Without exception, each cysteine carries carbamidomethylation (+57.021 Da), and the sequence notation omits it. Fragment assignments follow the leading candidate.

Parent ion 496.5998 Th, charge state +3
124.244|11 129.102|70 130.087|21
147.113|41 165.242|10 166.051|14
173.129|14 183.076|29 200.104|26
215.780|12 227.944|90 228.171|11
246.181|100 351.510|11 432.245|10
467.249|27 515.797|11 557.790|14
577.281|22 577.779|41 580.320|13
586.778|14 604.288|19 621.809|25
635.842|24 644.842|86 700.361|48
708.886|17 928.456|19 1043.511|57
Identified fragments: 147.113 -> y1 | 246.181 -> y2 | 432.245 -> y4 | 515.797 -> y9(2+) | 580.320 -> y10(2+) | 644.842 -> y11(2+) | 708.886 -> y12(2+) | 200.104 -> b2 | 928.456 -> b8 | 621.809 -> b11(2+) | 129.102 -> y1-H2O | 130.087 -> y1-NH3 | 228.171 -> y2-H2O | 635.842 -> y11-H2O(2+) | 700.361 -> y12-NH3(2+) | 183.076 -> b2-NH3
Interpretation: AQEENRSLKADVK
How sure: 99%
Other candidates: -
Chemical formula: C61H106N20O23; Monoisotopic mass: 1486.7740 Da; Matched intensity: 61%; Cleavages seen: 8 of 12; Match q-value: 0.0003; Neutral mass: 1486.778 Da

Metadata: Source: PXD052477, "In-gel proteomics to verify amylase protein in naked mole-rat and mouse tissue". Organisms in this study: Mus musculus and Heterocephalus glaber. Conditions of this sample: extract: in-gel tryptic digest. Cleavage enzyme: trypsin. Precursors were fragmented using HCD; instrument: Orbitrap Exploris 480.